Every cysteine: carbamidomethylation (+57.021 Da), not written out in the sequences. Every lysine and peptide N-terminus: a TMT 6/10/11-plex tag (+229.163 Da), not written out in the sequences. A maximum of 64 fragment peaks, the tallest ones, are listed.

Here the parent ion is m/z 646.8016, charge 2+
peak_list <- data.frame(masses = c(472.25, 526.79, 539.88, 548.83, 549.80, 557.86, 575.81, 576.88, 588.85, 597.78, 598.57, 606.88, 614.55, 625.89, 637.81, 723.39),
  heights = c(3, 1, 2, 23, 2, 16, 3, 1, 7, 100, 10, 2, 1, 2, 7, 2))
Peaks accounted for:
m/z 472.25: y4
m/z 597.78: parent-H3PO4^2+
m/z 637.81: parent-H2O^2+
Peptide call: S(ph)RTS(ph)PVTR 35% or SRT(ph)S(ph)PVTR 15% or another sequence or form 50%
Precursor neutral mass: 1291.589 Da

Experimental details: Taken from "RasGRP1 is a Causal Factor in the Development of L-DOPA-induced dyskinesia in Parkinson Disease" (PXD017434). The biological material was derived from Mus musculus. Experimental condition: material: striatum; treatment: L-DOPA; extract: phosphopeptide enrichment (Fe-NTA). Proteins were digested with trypsin. Data were collected with CID fragmentation on Orbitrap Fusion. Fragment masses are of low resolution, good to about 0.5 m/z.